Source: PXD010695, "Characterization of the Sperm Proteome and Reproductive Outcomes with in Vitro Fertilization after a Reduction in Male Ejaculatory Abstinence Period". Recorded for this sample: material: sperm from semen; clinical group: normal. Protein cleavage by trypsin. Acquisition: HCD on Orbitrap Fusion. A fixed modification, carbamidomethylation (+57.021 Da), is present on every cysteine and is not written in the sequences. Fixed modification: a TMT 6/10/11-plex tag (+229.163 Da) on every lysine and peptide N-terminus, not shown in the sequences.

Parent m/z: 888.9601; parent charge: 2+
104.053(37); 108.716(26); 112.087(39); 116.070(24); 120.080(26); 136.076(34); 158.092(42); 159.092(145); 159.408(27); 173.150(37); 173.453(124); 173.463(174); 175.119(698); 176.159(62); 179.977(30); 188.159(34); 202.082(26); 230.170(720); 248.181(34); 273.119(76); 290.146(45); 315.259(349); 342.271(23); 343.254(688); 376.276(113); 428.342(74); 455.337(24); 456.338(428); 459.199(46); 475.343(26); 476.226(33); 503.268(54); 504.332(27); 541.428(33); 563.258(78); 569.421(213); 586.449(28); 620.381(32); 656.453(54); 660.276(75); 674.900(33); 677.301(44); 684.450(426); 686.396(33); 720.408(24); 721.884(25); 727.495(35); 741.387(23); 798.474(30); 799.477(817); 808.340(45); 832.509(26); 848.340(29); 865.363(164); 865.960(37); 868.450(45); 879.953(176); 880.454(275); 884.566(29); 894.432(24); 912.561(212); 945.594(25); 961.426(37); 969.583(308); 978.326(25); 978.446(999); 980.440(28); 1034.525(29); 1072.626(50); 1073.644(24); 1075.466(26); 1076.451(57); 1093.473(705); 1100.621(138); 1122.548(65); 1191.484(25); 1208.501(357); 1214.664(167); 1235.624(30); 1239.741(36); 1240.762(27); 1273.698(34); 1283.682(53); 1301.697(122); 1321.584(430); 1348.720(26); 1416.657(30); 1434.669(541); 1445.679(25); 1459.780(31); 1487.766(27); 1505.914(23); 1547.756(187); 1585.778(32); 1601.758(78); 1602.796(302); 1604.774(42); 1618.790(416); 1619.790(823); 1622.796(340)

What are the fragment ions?
175.119 y1, 290.146 y2, 476.226 y3, 563.258 y4, 677.301 y5, 808.340 y6, 865.363 y7, 978.446 y8, 1093.473 y9, 1208.501 y10, 1321.584 y11, 1434.669 y12, 343.254 b1, 456.338 b2, 569.421 b3, 684.450 b4, 799.477 b5, 912.561 b6, 969.583 b7, 1100.621 b8, 1214.664 b9, 1301.697 b10, 1487.766 b11, 1602.796 b12, 158.092 y1-NH3, 273.119 y2-NH3, 459.199 y3-NH3, 660.276 y5-NH3, 848.340 y7-NH3, 961.426 y8-NH3, 1075.466 y9-H2O, 1076.451 y9-NH3, 1191.484 y10-NH3, 1416.657 y12-H2O, 1283.682 b10-H2O, 1585.778 b12-NH3, 315.259 a1, 428.342 a2, 541.428 a3, 656.453 a4, 884.566 a6, 1072.626 a8, 1273.698 a10, 1459.780 a11, 879.953 precursor-H2O++, 880.454 precursor-NH3++, 202.082 int(NS), 104.053 Imm-M, 112.087 Imm-R-NH3, 159.092 Imm-W, 230.170 intact tag

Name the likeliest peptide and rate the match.
* LLLDDLGMNSWDR, near certain, 99%

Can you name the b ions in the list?
b1, b2, b3, b4, b5, b6, b7, b8, b9, b10, b11 and b12.

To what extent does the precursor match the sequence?
Calculated m/z 888.9612 implies an error of -1.3 ppm.